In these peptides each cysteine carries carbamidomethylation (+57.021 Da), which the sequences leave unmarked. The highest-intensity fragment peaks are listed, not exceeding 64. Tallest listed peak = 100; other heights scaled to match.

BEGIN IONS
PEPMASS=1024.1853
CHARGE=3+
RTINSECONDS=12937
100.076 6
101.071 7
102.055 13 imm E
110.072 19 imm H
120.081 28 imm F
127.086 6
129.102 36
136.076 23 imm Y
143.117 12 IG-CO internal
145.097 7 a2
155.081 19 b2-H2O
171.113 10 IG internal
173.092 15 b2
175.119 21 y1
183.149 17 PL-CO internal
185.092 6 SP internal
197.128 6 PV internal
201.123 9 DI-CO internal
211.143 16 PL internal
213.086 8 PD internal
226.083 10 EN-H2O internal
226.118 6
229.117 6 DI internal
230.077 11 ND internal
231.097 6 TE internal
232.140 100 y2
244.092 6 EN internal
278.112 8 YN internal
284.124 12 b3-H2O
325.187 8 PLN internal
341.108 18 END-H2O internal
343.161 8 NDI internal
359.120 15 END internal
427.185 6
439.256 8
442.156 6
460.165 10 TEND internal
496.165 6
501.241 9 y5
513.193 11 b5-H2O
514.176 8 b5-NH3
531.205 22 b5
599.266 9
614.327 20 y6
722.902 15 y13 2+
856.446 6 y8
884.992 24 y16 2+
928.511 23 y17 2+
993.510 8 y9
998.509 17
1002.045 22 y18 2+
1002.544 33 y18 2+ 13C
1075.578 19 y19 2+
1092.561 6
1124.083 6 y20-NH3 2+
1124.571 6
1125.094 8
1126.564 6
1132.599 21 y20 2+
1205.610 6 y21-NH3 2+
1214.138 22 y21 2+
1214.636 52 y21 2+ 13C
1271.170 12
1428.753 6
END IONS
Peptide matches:
1. ATENDIYNFFSPLNPVRVHIEIGPDGR (prob. 99%)
Monoisotopic mass: 3069.5308 Da
Precursor error: +1.1 ppm
Bond coverage: 15 of 26

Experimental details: The sample is from Homo sapiens. Conditions of this sample: material: peripheral blood mononuclear cells; treatment: inflammatory stimulation plus dexamethasone; extract: nuclear proteins; method: Q Exactive LC-MS/MS. Protease for the digest: trypsin. Fragment ions were generated by HCD.